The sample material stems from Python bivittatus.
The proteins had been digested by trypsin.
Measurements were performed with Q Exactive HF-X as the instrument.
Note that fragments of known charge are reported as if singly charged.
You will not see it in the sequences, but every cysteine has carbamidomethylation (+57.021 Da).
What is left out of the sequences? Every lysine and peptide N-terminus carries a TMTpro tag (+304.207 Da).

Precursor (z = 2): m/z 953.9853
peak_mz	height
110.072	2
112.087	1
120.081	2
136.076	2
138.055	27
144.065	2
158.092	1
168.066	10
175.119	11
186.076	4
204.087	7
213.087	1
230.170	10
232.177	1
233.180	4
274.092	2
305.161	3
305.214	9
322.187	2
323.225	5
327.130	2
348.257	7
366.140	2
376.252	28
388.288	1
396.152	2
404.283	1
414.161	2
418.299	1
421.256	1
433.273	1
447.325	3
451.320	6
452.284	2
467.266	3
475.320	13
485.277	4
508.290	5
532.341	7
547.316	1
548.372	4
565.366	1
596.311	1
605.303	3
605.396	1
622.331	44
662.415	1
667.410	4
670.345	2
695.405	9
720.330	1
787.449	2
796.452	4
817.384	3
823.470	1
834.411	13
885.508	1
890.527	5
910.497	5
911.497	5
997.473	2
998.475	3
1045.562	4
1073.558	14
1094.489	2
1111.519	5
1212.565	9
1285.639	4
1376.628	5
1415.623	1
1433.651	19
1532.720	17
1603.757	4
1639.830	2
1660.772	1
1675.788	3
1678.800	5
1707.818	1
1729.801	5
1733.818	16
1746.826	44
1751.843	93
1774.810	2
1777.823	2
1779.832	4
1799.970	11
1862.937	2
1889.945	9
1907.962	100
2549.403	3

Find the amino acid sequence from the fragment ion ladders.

Precursor m/z 953.9853 at 2+ works out to 1905.956 Da neutral mass.

y series, read from the C-terminus, starting from water plus a proton (19.018):
y1 175.119: +156.101 = R
y2 322.187: +147.068 = F
y3 421.256: +99.069 = V
y4 508.290: +87.034 = S
y5 622.331: +114.041 = N
y7 834.411: +212.080 = maybe D + P; order not shown
y8 997.473: +163.062 = Y
y9 1111.519: +114.046 = N
y10 1212.565: +101.046 = T
Remaining mass between the last y ion and MH+: 694.40 = a gap that this step does not resolve

b ions, from the N-terminus, starting at a proton (1.007):
b1 376.252: +375.245 = A with the terminal +304.21
b2 475.320: +99.068 = V
b3 532.341: +57.021 = G
b4 695.405: +163.064 = Y
b5 796.452: +101.047 = T
b6 910.497: +114.045 = N
b7 1073.558: +163.061 = Y
b9 1285.639: +212.081 = maybe D + P; order not shown

Result: AVGYTNY(212.081 Da)NSVFR, incomplete where a mass is shown.

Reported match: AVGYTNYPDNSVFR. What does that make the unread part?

PD weighs 212.080, for the gap of 212.081.
Its calculated mass is 1905.955 Da, and the precursor gives 1905.956.

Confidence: 0.99
Identified fragments:
ion	m/z
imm R-17	112.087
imm F	120.081
imm Y	136.076
y1-17	158.092
y1	175.119
y2-17	305.161
tag ion	305.214
y2	322.187
internal PDN	327.130
a1	348.257
b1	376.252
internal PDNS	414.161
y3	421.256
a2	447.325
b2	475.320
y4	508.290
b3	532.341
y5-17	605.303
y5	622.331
a4	667.410
b4	695.405
y6-17	720.330
b5	796.452
y7-17	817.384
y7	834.411
b6	910.497
b6 13C	911.497
y8	997.473
a7	1045.562
b7	1073.558
y9-17	1094.489
y9	1111.519
y10	1212.565
b9	1285.639
y12-17	1415.623